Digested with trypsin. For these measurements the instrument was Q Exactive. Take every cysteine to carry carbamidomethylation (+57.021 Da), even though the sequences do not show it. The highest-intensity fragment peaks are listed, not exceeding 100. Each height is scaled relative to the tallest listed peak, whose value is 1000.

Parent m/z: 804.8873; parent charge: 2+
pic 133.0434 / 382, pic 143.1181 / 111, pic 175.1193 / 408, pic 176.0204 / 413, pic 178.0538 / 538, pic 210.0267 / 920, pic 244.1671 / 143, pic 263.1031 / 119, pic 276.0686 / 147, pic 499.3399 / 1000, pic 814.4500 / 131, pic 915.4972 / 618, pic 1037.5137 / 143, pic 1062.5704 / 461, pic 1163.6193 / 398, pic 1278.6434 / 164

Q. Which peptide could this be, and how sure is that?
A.
  GLCDTFTEADPVKR 90%
  GICDTFTEADPVKR 10%

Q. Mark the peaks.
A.
Imm-C(cam)	133.0434
a2	143.1181
y1	175.1193
internal CD	276.0686
y4	499.3399
y7	814.4500
y8	915.4972
y9	1062.5704
y10	1163.6193
y11	1278.6434